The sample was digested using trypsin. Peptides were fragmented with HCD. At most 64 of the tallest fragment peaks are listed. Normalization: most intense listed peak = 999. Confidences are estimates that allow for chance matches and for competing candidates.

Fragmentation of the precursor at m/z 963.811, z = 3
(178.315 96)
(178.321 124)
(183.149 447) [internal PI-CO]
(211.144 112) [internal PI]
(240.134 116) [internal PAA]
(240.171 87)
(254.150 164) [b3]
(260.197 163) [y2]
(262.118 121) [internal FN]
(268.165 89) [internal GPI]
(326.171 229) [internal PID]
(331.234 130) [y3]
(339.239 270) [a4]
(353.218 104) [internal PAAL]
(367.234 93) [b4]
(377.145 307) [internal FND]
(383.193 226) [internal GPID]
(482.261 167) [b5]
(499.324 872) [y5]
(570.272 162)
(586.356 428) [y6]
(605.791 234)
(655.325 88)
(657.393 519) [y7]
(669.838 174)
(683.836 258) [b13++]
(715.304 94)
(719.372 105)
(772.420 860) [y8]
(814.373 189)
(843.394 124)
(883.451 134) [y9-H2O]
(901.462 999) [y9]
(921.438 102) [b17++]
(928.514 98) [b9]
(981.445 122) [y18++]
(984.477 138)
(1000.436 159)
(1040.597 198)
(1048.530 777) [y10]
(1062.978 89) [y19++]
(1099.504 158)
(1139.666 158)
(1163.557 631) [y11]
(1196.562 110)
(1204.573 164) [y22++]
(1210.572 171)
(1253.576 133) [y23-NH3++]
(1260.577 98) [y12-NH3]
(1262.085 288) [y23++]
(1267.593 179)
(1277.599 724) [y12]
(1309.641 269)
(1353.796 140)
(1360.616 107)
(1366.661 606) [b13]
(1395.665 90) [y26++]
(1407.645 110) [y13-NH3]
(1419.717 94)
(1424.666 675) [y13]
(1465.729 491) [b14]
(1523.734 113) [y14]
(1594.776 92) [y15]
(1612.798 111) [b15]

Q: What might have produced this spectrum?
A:
1) VGPIDGILYHDDAVFNDFEDASPAALK - fairly confident